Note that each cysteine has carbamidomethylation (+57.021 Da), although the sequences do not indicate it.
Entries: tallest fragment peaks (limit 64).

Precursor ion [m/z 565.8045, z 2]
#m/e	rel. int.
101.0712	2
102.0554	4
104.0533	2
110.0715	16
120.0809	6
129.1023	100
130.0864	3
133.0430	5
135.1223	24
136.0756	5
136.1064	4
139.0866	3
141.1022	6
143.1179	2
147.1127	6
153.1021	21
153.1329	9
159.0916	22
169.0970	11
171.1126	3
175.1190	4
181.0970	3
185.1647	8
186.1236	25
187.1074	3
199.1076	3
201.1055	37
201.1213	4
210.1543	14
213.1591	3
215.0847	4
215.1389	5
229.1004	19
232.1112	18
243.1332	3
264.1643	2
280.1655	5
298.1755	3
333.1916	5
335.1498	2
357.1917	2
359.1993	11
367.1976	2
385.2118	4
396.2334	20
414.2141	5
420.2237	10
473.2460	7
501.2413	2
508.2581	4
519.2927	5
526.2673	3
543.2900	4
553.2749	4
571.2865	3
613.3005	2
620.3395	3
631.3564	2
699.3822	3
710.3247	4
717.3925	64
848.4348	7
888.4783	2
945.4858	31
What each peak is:
147.1127 → y1 +K
333.1916 → y2 +W
420.2237 → y3 +S
519.2927 → y4 +V
620.3395 → y5 +T
717.3925 → y6 +P
359.1993 → y6 2+
848.4348 → y7 +M
945.4858 → y8 +P
473.2460 → y8 2+
186.1236 → b2 +GK
414.2141 → b4 +PM
129.1023 → y1-H2O
130.0864 → y1-NH3
699.3822 → y6-H2O
169.0970 → b2-NH3
280.1655 → internal PTV-H2O
298.1755 → internal PTV
526.2673 → internal PMPTV
571.2865 → internal PTVSW
613.3005 → internal PMPTVS
104.0533 → imm M
159.0916 → imm W
Peptide call: GKPMPTVSWK (confident, 99%)
Molecular formula: C52H83N13O13S | Matched intensity: 54% | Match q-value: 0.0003 | Order taken from the database: G1-K2

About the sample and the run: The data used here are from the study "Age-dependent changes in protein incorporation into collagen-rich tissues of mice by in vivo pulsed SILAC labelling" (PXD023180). The sample was sourced from Mus musculus. Digested with trypsin. The method of fragmentation was HCD.